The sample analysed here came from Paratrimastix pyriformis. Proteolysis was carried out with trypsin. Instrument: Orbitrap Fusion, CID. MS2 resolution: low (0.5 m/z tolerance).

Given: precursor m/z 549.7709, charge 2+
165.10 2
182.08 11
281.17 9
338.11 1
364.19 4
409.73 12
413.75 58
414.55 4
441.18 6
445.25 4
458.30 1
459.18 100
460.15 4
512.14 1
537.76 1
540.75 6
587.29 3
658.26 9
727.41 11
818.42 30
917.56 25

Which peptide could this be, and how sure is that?
(+229.16)-DELAC(+57.02)VY
ID confidence: almost certain

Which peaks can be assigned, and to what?
182.08 y1+, 281.17 y2+, 441.18 y3+, 540.75 p-H2O++, 587.29 b3+, 658.26 b4+, 818.42 b5+, 917.56 b6+

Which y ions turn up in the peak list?
y1, y2 and y3.

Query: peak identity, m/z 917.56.
You are looking at b6+ at m/z 917.56, which corresponds to the first 6 residues (DELACV), charge 1+.